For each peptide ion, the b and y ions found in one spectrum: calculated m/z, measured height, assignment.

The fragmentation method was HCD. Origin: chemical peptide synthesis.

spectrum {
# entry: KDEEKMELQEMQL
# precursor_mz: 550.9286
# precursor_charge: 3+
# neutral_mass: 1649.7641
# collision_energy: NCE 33
Mass;INTENSITY;label
132.102;1.00;y1
187.090;0.01;b3++
244.129;0.13;b2
260.160;0.12;y2
373.172;0.07;b3
381.179;0.01;b6++
391.201;0.01;y3
445.700;0.05;b7++
520.244;0.02;y4
566.271;0.15;b9++
630.309;0.09;b5
630.792;0.33;b10++
696.313;0.12;b11++
760.342;0.04;b12++
761.350;0.05;b6
890.392;0.07;b7
1003.477;0.06;b8
1021.469;0.02;y8
1260.578;0.02;b10
}

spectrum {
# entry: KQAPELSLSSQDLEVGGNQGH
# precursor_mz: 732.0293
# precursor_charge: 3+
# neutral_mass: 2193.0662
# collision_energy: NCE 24
Mass;INTENSITY;label
110.071;0.05;H immonium
156.077;0.23;y1
213.098;0.09;y2
285.125;0.02;y6++
328.198;0.15;b3
334.659;0.08;y7++
341.157;0.04;y3
377.708;0.02;b7++
399.180;0.03;y8++
425.251;0.06;b4
455.200;0.05;y4
455.723;0.03;y9++
477.766;0.06;b9++
512.221;0.20;y5
513.236;0.06;y10++
554.293;0.06;b5
569.243;1.00;y6
577.265;0.02;y11++
585.312;0.05;b11++
620.781;0.03;y12++
642.825;0.39;b12++
664.297;0.02;y13++
667.377;0.17;b6
668.311;0.70;y7
699.367;0.20;b13++
754.409;0.11;b7
763.888;0.32;b14++
797.354;0.42;y8
813.423;0.14;b15++
841.933;0.04;b16++
867.493;0.16;b8
910.438;0.14;y9
933.945;0.06;y18++
954.525;0.11;b9
1025.465;0.16;y10
1041.557;0.04;b10
1169.616;0.04;b11
1240.555;0.03;y12
1284.643;0.07;b12
1327.587;0.03;y13
}

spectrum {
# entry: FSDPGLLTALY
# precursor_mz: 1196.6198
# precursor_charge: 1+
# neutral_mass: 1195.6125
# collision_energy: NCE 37
Mass;INTENSITY;label
182.081;0.13;y1
235.108;0.16;b2
295.165;0.26;y2
350.135;0.86;b3
447.187;0.05;b4
467.250;0.03;y4
504.209;0.67;b5
617.293;1.00;b6
730.377;0.35;b7
831.425;0.10;b8
902.462;0.06;b9
}

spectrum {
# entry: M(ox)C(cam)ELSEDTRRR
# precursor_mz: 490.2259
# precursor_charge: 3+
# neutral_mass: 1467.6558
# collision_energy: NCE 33
Mass;INTENSITY;label
175.119;0.31;y1
244.164;0.01;y3++
294.688;1.00;y4++
308.073;0.20;b2
352.202;0.10;y5++
416.723;0.08;y6++
437.116;0.14;b3
460.239;0.54;y7++
516.781;0.92;y8++
550.200;0.02;b4
581.302;0.86;y9++
647.779;0.02;b10++
661.318;0.49;y10++
881.302;0.01;b7
}

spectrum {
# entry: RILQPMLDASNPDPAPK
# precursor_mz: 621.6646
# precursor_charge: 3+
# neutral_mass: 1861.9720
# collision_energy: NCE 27
Mass;INTENSITY;label
147.113;0.23;y1
244.166;0.29;y2
256.171;0.09;b4++
270.192;0.05;b2
304.698;0.35;b5++
312.671;0.14;y6++
370.218;0.10;b6++
383.277;0.09;b3
412.255;0.61;y4
426.760;0.06;b7++
484.273;0.18;b8++
511.335;1.00;b4
519.792;0.17;b9++
563.308;0.10;b10++
624.335;0.71;y6
676.829;0.04;y13++
726.369;0.05;b13++
738.378;0.18;y7
739.428;0.56;b6
774.896;0.11;b14++
797.401;0.04;y15++
825.410;0.39;y8
852.512;0.17;b7
896.447;0.15;y9
967.539;0.28;b8
1011.474;0.32;y10
1038.576;0.06;b9
1124.558;0.18;y11
1239.651;0.07;b11
}

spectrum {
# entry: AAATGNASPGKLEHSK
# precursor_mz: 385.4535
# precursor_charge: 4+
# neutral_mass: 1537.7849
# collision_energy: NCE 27
Mass;INTENSITY;label
143.081;0.25;b2
147.113;0.04;y1
186.106;0.01;y3++
214.119;0.04;b3
234.145;0.10;y2
299.171;0.10;y8+++
307.169;0.01;y5++
315.166;0.03;b4
328.182;0.02;y9+++
371.204;0.09;y3
372.188;0.02;b5
399.727;0.08;y7++
442.565;0.02;y13+++
448.253;1.00;y8++
486.231;0.10;b6
491.769;0.20;y9++
500.246;0.05;y4
527.288;0.07;y10++
557.268;0.08;b7
584.309;0.06;y11++
584.801;0.03;b13++
612.820;0.24;y12++
613.330;0.26;y5
653.331;0.01;b14++
663.344;0.11;y13++
698.863;0.01;y14++
741.425;0.04;y6
798.447;0.14;y7
895.500;0.14;y8
982.532;0.02;y9
1053.569;0.01;y10
}